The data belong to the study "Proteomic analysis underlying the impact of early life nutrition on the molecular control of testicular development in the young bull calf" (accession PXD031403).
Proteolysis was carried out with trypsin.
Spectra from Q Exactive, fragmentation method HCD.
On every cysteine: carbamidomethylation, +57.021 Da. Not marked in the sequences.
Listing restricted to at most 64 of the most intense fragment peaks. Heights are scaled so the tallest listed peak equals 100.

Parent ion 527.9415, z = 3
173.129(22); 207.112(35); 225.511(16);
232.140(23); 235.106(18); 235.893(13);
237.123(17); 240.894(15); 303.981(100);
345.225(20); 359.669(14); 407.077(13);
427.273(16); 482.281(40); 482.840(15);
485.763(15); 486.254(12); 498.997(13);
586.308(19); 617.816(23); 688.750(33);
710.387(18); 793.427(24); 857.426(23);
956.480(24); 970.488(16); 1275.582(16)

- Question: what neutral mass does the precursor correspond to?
  A neutral mass of 1580.803 Da follows from (m/z − 1.00728) × 3.

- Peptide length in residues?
  It has 13 residues.

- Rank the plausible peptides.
  1. FSLTYLM(+15.99)DLHLGR: almost certain, 99%

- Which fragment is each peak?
  y4 482.281; a2 207.112; y7-CH4SO 793.427; y7 857.426; y10^2 617.816; y2 232.140; y3 345.225; b2 235.106; y6 710.387; y8^2 485.763

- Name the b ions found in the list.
  b2.

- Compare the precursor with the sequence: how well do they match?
  Since the calculated m/z is 527.9413, the error works out to +0.4 ppm.

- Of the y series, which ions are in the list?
  y2, y3, y4, y6, y7, y8 and y10.